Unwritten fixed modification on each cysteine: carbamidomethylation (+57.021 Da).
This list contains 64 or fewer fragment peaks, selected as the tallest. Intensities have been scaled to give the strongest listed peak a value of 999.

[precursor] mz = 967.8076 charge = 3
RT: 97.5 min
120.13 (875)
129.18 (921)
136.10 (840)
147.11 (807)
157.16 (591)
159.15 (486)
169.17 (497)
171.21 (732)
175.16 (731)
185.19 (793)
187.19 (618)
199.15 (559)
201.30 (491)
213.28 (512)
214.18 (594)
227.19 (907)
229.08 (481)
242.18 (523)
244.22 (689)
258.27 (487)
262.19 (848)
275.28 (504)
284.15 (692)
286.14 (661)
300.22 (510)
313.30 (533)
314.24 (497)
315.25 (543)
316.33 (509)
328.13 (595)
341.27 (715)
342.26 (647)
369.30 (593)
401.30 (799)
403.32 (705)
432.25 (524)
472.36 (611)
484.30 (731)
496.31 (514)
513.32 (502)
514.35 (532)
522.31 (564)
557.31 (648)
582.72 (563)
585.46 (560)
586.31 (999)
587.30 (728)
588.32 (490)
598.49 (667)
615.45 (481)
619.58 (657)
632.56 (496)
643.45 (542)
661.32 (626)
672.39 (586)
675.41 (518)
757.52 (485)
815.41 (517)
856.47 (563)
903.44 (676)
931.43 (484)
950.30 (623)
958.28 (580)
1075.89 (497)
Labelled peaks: 175.16 -> y1, 401.30 -> y3, 514.35 -> y4, 585.46 -> y5, 672.39 -> y6, 856.47 -> y8, 185.19 -> b2, 661.32 -> b6, 815.41 -> b8, 632.56 -> b12++, 157.16 -> a2 or y1-H2O, 120.13 -> Imm-F, 136.10 -> Imm-Y
Candidate: PSHPEIPGVEYGIDSDGFFALSALPER as its M+1 isotope (90%)
Chemical formula: C132H194N32O42 | Theoretical neutral mass: 2899.4028 Da | Order not fixed by the main ion series: P1-S2, H3-I6, P7-G8, V9-G12, I13-F19, A20-L21, P25-E26

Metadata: Proteolysis: trypsin. The mass spectrometer was Orbitrap Fusion Lumos. Fragment tolerance: 0.5 m/z.